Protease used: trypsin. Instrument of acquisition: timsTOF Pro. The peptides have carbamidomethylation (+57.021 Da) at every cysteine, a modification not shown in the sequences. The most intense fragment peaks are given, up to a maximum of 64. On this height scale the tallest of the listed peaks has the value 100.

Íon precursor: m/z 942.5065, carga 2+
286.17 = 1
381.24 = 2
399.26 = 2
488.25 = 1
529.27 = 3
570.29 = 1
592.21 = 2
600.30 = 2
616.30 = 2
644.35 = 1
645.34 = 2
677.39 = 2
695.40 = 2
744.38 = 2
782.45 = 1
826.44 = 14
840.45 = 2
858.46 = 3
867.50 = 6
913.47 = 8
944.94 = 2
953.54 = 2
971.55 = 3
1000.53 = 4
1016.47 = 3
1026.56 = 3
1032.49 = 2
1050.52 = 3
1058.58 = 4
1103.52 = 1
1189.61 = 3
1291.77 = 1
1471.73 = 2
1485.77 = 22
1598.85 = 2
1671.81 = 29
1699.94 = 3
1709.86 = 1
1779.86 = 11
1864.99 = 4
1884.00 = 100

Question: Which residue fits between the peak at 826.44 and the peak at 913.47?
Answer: The distance between the peaks is 87.03, which fits the residue mass of serine (S), 87.03.

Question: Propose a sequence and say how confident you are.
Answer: IATLPQAYLSPLSPQER [0.99]

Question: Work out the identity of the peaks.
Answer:
286.17,b3
381.24,b4-H2O
399.26,b4
529.27,y4
616.30,y5
677.39,b7-H2O
695.40,b7
826.44,y7
840.45,b8-H2O
858.46,b8
913.47,y8
953.54,b9-H2O
971.55,b9
1026.56,y9
1058.58,b10
1189.61,y10
1485.77,y13
1598.85,y14

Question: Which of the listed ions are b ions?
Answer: b3, b4, b7, b8, b9 and b10.